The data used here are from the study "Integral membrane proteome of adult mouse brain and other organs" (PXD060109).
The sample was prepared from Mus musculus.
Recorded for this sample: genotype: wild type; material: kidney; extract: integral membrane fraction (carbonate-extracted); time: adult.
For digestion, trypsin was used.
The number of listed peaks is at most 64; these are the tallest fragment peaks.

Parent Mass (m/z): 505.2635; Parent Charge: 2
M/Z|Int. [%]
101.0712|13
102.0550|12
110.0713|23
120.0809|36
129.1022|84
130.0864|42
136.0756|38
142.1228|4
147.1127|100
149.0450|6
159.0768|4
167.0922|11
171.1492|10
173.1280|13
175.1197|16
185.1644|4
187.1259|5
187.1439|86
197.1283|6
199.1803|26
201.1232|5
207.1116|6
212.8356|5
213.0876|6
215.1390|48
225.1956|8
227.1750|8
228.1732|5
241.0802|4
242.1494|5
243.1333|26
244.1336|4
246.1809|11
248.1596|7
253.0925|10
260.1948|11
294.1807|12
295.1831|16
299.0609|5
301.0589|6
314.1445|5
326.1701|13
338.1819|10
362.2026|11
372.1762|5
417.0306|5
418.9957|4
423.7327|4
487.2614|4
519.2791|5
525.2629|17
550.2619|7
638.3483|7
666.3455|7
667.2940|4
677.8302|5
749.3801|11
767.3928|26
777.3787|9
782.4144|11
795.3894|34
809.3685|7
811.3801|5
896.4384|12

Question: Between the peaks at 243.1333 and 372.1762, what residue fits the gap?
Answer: gap=129.0429; residue=glutamate (E); residue mass=129.0426

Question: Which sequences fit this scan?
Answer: LEELYNTK (0.99)

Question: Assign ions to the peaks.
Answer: 102.0550: E immonium | 129.1022: y1-H2O | 130.0864: y1-NH3 | 136.0756: Y immonium | 147.1127: y1 | 215.1390: a2 | 243.1333: b2 | 248.1596: y2 | 362.2026: y3 | 372.1762: b3 | 525.2629: y4 | 638.3483: y5 | 749.3801: y6-H2O | 767.3928: y6 | 896.4384: y7

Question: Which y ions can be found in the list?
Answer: y1, y2, y3, y4, y5, y6 and y7.

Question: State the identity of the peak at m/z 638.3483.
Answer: m/z: 638.3483 | Ion: y5 | Description: the last 5 residues (LYNTK), charge 1+

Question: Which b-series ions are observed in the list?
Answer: b2 and b3.